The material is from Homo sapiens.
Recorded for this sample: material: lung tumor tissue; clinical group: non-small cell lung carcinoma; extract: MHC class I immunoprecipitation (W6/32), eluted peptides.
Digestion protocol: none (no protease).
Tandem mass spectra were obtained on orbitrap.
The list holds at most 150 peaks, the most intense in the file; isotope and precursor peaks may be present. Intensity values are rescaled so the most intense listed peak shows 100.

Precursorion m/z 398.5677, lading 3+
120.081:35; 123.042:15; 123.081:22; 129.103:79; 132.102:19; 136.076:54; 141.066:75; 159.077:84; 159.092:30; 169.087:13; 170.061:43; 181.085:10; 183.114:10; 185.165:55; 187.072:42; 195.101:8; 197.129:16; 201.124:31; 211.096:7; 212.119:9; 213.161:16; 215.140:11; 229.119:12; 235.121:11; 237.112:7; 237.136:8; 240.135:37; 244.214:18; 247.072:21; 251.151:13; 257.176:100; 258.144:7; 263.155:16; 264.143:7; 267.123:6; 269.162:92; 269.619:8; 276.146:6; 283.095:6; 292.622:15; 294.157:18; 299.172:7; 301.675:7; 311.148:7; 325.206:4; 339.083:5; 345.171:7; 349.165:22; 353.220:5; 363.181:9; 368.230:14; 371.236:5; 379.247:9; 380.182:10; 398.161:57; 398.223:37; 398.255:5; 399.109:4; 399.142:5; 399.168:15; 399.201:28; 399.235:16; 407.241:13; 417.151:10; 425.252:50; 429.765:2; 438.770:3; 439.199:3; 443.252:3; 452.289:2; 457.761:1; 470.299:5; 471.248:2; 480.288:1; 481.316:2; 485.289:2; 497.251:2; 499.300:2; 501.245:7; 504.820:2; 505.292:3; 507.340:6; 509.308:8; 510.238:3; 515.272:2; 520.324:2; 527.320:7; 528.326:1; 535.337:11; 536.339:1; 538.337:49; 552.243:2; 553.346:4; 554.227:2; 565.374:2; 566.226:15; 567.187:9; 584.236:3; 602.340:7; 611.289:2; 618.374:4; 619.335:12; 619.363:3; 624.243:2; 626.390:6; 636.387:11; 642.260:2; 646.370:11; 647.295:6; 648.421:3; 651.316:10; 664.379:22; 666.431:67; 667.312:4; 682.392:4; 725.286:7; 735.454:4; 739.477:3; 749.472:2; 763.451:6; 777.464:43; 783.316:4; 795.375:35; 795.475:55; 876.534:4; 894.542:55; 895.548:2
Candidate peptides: {"GEIVEKIGVHL": "secure"}
Modified residues: none | Error: -0.3 ppm | Explained intensity: 32% | Backbone bonds with an ion: 9 of 10 | From protein: DNA-directed RNA polymerase III subunit RPC3 (POLR3C, Q9BUI4) | Protein positions: 18-28 | Protein's organism: Homo sapiens
Ion assignments: 132.102: y1+ +L, 269.162: y2+ +H, 368.230: y3+ +V, 425.252: y4+ +G, 538.337: y5+ +I, 666.431: y6+ +K, 795.475: y7+ +E, 894.542: y8+ +V, 187.072: b2+ +GE, 251.151: y2-H2O+, 407.241: y4-H2O+, 325.206: y6-NH3++, 777.464: y7-H2O+, 876.534: y8-H2O+, 438.770: y8-H2O++, 159.077: a2+, 294.157: internal GVH, 470.299: internal IVEK, 471.248: internal EIVE, 895.548: y8+ isotope